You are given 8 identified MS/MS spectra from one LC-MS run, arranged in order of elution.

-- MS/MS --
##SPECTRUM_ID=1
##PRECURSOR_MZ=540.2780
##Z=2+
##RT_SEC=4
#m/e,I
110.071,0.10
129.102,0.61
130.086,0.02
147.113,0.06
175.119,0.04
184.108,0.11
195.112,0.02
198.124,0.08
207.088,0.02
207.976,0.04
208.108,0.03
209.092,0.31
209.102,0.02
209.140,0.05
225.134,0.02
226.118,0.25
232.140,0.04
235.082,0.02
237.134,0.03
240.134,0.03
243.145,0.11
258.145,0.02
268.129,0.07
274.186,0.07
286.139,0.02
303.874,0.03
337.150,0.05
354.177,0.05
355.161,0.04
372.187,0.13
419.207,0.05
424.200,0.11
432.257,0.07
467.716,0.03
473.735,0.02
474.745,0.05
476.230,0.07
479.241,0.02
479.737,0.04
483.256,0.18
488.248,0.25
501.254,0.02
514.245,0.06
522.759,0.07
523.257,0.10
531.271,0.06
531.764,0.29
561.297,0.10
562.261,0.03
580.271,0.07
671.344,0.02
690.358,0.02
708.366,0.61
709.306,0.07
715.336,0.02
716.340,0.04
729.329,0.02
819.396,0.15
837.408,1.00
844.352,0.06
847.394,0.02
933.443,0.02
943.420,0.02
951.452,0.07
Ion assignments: 147.113: y1, 432.257: y3, 561.297: y4, 708.366: y5, 837.408: y6, 419.207: y6²⁺, 483.256: y7²⁺, 243.145: b2, 372.187: b3, 933.443: b7, 129.102: y1-H2O, 130.086: y1-NH3, 258.145: y2-H2O, 690.358: y5-H2O, 819.396: y6-H2O, 474.745: y7-NH3²⁺, 225.134: b2-H2O, 226.118: b2-NH3, 354.177: b3-H2O, 355.161: b3-NH3, 531.271: precursor-H2O²⁺, 531.764: precursor-NH3²⁺, 562.261: EFER internal
Match: NKEFEREK
Assignment confidence: high

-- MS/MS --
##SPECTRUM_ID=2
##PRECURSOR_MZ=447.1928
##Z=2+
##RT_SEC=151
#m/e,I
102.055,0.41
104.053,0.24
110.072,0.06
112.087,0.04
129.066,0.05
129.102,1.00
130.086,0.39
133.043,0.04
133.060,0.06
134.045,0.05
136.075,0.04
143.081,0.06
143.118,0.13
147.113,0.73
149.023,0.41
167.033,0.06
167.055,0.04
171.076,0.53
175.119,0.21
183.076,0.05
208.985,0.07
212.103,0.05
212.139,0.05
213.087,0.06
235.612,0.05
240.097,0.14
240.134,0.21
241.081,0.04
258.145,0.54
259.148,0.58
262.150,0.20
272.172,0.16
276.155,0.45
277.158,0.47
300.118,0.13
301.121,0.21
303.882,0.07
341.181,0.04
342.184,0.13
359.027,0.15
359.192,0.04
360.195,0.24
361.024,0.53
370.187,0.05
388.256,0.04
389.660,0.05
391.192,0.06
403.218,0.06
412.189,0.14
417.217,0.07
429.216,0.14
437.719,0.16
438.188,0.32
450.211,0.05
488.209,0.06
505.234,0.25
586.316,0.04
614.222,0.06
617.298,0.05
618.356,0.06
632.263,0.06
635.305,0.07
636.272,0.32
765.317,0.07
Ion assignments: 175.119: y1, 262.150: y2, 391.192: y3, 505.234: y4, 636.272: y5, 765.317: y6, 488.209: y4-NH3, 240.097: b2-H2O, 241.081: b2-NH3, 614.222: b5-H2O, 438.188: precursor-H2O²⁺, 102.055: imm. E, 104.053: imm. M, 112.087: imm. R-NH3
Match: QEMNESR
Assignment confidence: high

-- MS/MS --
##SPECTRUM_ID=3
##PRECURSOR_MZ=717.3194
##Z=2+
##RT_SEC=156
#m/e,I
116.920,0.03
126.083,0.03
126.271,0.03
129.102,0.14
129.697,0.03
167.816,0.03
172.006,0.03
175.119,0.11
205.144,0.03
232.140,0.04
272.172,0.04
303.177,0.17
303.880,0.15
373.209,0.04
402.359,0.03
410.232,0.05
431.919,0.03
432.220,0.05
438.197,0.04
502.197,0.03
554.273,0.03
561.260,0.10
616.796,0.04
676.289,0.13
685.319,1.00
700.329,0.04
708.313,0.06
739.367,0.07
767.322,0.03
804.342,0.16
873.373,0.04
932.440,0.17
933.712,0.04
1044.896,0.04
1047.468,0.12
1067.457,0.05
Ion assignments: 175.119: y1, 303.177: y2, 432.220: y3, 561.260: y4, 676.289: y5, 804.342: y6, 932.440: y7, 1047.468: y8, 502.197: b4, 873.373: b7, 438.197: b4-CH4SO, 1067.457: b9-CH4SO, 685.319: precursor-CH4SO²⁺, 708.313: precursor-H2O²⁺
Match: [-17.0265]-QM[+15.9949]KDKQDEEQR
Assignment confidence: high

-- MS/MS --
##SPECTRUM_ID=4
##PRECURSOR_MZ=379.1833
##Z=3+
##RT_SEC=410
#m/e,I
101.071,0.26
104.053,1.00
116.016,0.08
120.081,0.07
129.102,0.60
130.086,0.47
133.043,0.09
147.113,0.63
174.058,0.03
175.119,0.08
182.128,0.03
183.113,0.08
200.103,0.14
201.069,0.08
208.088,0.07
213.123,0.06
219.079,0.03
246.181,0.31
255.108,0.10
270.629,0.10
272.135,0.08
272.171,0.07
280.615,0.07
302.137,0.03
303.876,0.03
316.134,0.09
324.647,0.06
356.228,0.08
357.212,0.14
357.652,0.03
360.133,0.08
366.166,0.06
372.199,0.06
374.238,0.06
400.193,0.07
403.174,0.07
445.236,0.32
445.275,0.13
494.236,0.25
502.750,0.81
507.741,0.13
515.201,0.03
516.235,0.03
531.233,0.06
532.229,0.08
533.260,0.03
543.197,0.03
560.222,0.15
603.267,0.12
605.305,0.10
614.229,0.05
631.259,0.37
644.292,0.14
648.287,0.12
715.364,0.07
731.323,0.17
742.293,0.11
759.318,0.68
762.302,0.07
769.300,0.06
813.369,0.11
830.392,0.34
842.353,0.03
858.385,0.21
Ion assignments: 147.113: y1, 246.181: y2, 374.238: y3, 445.275: y4, 605.305: y5, 445.236: y7²⁺, 502.750: y8²⁺, 403.174: b3, 531.233: b4, 762.302: b6, 129.102: y1-H2O, 130.086: y1-NH3, 356.228: y3-H2O, 357.212: y3-NH3, 494.236: y8-NH3²⁺, 219.079: a2, 200.103: AQ internal, 272.135: DR internal, 360.133: QC[+57.0215]A internal, 400.193: DRQ internal, 516.235: RQC[+57.0215]A internal, 560.222: DRQC[+57.0215] internal, 101.071: imm. Q, 104.053: imm. M, 133.043: imm. C(cam)
Match: MDRQC[+57.0215]AQVK
Assignment confidence: high

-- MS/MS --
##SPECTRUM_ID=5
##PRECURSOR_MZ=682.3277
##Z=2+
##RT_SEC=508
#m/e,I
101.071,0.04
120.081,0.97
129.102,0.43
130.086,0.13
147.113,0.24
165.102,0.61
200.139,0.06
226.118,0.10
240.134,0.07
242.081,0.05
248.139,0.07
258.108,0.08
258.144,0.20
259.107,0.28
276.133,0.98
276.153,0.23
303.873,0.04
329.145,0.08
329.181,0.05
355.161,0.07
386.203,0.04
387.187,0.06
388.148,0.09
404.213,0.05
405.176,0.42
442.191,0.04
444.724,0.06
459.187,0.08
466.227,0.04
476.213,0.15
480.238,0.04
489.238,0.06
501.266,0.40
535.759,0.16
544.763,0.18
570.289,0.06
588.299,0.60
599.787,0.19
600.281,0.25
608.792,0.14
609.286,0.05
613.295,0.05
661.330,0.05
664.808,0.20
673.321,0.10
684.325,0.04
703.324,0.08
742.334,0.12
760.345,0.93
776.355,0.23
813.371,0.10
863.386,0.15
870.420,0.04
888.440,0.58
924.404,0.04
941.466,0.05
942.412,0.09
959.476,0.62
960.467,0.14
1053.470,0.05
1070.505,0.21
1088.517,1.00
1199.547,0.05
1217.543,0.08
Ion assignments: 147.113: y1, 276.153: y2, 404.213: y3, 501.266: y4, 588.299: y5, 703.324: y6, 760.345: y7, 888.440: y8, 444.724: y8²⁺, 959.476: y9, 480.238: y9²⁺, 608.792: y11²⁺, 276.133: b2, 405.176: b3, 476.213: b4, 661.330: b6, 776.355: b7, 863.386: b8, 1217.543: b11, 129.102: y1-H2O, 130.086: y1-NH3, 258.144: y2-H2O, 386.203: y3-H2O, 387.187: y3-NH3, 570.289: y5-H2O, 742.334: y7-H2O, 941.466: y9-H2O, 599.787: y11-H2O²⁺, 259.107: b2-NH3, 388.148: b3-NH3, 459.187: b4-NH3, 248.139: a2, 673.321: precursor-H2O²⁺, 200.139: AK internal, 226.118: PQ internal, 258.108: QE internal, 329.145: QEA internal, 329.181: EAK internal, 355.161: PQE internal, 442.191: SPQE internal, 101.071: imm. Q, 120.081: imm. F
Match: FQEAKGDSPQEK
Assignment confidence: high

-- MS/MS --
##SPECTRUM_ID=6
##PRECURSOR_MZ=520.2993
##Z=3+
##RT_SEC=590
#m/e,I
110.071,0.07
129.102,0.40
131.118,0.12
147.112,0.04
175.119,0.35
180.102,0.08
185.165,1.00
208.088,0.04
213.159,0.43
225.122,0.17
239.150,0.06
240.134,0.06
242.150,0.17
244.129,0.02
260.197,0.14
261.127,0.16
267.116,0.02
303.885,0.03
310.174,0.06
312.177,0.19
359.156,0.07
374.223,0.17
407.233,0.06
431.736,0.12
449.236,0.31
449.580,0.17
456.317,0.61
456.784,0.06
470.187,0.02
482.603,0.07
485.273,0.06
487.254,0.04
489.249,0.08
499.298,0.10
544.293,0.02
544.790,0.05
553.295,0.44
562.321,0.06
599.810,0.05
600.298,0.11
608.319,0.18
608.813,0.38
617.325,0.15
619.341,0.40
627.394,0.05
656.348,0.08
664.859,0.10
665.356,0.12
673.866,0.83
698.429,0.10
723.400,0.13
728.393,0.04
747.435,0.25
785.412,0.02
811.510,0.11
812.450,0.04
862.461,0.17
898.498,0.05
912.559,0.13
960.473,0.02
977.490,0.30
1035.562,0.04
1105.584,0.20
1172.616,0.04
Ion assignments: 175.119: y1, 312.177: y2, 449.236: y3, 225.122: y3²⁺, 562.321: y4, 619.341: y5, 310.174: y5²⁺, 747.435: y6, 374.223: y6²⁺, 862.461: y7, 431.736: y7²⁺, 977.490: y8, 489.249: y8²⁺, 1105.584: y9, 553.295: y9²⁺, 617.325: y10²⁺, 673.866: y11²⁺, 449.580: y11³⁺, 723.400: y12²⁺, 482.603: y12³⁺, 213.159: b2, 812.450: b7, 544.293: y9-H2O²⁺, 608.319: y10-H2O²⁺, 608.813: y10-NH3²⁺, 664.859: y11-H2O²⁺, 665.356: y11-NH3²⁺, 185.165: a2, 242.150: LQ internal, 244.129: KD internal, 359.156: KDD internal, 485.273: LQKD internal, 487.254: KDDK internal, 110.071: imm. H
Match: LVLQKDDKGIHHR
Assignment confidence: high
Likely also present: KTLAKPNIR (2+), giving 499.298: y4, 627.394: y5, 698.429: y6, 811.510: y7, 912.559: y8

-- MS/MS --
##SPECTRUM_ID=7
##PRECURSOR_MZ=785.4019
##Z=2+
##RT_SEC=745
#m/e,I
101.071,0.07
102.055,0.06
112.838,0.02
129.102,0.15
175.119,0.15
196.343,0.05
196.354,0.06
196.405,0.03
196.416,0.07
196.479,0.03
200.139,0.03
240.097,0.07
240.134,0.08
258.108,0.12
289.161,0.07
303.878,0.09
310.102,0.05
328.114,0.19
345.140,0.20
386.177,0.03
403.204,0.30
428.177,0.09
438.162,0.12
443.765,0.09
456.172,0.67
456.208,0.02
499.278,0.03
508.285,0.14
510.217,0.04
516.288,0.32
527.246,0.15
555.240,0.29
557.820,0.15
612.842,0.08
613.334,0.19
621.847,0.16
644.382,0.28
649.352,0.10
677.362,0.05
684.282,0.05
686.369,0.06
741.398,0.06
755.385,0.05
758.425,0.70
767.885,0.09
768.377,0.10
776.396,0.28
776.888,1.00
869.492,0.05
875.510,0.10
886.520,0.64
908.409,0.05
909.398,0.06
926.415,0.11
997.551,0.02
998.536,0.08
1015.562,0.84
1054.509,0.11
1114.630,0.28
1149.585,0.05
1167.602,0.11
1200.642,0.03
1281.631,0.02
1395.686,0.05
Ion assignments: 175.119: y1, 289.161: y2, 403.204: y3, 516.288: y4, 644.382: y5, 758.425: y6, 886.520: y7, 443.765: y7²⁺, 1015.562: y8, 508.285: y8²⁺, 1114.630: y9, 557.820: y9²⁺, 621.847: y10²⁺, 686.369: y11²⁺, 328.114: b3, 456.172: b4, 555.240: b5, 684.282: b6, 926.415: b8, 1054.509: b9, 1167.602: b10, 1281.631: b11, 1395.686: b12, 386.177: y3-NH3, 741.398: y6-NH3, 869.492: y7-NH3, 997.551: y8-H2O, 998.536: y8-NH3, 499.278: y8-H2O²⁺, 612.842: y10-H2O²⁺, 613.334: y10-NH3²⁺, 677.362: y11-H2O²⁺, 310.102: b3-H2O, 438.162: b4-H2O, 908.409: b8-H2O, 909.398: b8-NH3, 1149.585: b10-H2O, 428.177: a4, 527.246: a5, 776.396: precursor-H2O²⁺, 776.888: precursor-NH3²⁺, 240.097: EQ-H2O internal, 258.108: EQ internal, 345.140: SEQ internal, 101.071: imm. Q, 102.055: imm. E
Match: [-17.0265]-QSEQVEKNKINNR
Assignment confidence: high

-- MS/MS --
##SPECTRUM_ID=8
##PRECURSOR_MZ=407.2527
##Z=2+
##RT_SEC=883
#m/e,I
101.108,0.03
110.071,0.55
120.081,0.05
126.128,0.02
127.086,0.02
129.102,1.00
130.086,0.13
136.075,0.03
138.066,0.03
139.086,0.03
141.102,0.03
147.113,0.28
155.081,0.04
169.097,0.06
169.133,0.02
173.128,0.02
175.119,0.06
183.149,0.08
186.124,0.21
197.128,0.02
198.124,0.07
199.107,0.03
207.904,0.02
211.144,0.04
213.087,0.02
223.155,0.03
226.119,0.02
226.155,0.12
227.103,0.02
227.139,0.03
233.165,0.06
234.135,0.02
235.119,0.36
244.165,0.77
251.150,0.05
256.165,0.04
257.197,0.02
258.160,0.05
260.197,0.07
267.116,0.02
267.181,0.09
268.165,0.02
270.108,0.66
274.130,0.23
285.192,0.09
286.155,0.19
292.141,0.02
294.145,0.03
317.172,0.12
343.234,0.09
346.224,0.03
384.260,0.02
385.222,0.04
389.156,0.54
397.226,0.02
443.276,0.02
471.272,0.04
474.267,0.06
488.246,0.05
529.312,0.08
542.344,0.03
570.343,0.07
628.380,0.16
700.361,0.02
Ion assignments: 147.113: y1, 244.165: y2, 343.234: y3, 529.312: y4, 628.380: y5, 186.124: b2, 285.192: b3, 471.272: b4, 570.343: b5, 129.102: y1-H2O, 130.086: y1-NH3, 226.155: y2-H2O, 227.139: y2-NH3, 169.097: b2-NH3, 267.181: b3-H2O, 268.165: b3-NH3, 257.197: a3, 443.276: a4, 542.344: a5, 385.222: VWV internal, 101.108: imm. K
Match: GKVWVPK
Assignment confidence: high

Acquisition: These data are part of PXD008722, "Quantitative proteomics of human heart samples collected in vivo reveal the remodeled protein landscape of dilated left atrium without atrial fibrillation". The analysed material came from Homo sapiens. Experimental condition: material: right atrium biopsy; clinical group: mitral valve regurgitation; fraction: 2. The proteins underwent trypsin digestion. Run on Q Exactive, fragmented with HCD.